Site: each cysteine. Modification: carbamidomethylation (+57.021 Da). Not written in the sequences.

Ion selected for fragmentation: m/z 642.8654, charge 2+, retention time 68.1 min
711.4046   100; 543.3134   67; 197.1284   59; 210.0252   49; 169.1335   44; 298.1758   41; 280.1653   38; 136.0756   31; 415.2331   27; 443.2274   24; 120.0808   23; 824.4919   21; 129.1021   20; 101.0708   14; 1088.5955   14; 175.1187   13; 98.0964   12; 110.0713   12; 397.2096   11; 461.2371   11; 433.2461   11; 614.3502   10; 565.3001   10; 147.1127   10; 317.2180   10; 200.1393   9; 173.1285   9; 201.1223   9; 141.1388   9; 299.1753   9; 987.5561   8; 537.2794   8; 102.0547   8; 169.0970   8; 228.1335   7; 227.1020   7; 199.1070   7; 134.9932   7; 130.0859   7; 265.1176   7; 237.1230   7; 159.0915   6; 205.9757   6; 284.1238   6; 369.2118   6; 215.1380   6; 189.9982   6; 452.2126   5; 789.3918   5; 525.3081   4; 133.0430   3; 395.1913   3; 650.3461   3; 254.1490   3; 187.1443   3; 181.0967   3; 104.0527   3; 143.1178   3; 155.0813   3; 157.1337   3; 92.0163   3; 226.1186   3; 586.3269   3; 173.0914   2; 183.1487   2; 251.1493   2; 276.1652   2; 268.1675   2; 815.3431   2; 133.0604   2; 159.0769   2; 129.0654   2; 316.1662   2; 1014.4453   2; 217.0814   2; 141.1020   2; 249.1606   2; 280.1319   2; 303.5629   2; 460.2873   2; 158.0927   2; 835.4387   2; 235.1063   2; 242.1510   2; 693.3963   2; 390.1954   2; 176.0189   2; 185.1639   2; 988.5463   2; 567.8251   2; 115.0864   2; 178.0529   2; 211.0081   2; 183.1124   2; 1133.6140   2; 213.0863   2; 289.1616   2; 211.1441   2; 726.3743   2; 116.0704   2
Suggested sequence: [+26.0157]-VATYLPAPEGLK
Match probability: 90%
Next best: n/a
Mass error: +2.9 ppm
Bonds covered: 8 of 11
Organism: Homo sapiens
Residues whose order the peaks leave open: V1-A2, P8-E9, G10-L11
Fragment ions:
y7 711.4046
y5 543.3134
b2 197.1284
a2 169.1335
b3 298.1758
b3-H2O 280.1653
immonium Y 136.0756
b4-H2O 443.2274
y8 824.4919
y1-H2O 129.1021
y10 1088.5955
a1 98.0964
internal PEGL 397.2096
b4 461.2371
a4 433.2461
y6 614.3502
internal PAPEGL 565.3001
y1 147.1127
y3 317.2180
y9 987.5561
immonium E 102.0547
internal PA 169.0970
internal PE 227.1020
internal PE-CO 199.1070
y1-NH3 130.0859
internal TY 265.1176
internal TY-CO 237.1230
internal PEG 284.1238
internal PAPEG 452.2126
y5-H2O 525.3081
internal PAPE 395.1913
internal AT-H2O 155.0813
internal AT 173.0914
internal LP-CO 183.1487
internal PA-CO 141.1020
y7-H2O 693.3963
internal LP 211.1441

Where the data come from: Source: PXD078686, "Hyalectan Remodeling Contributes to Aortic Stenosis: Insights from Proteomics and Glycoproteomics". Sample from Homo sapiens. Conditions of this sample: material: aortic valve leaflet; extract: 4 M guanidine hydrochloride extract (core matrisome), deglycosylated. Proteolysis: trypsin. The instrument in this experiment was Q Exactive HF; ions were fragmented by HCD.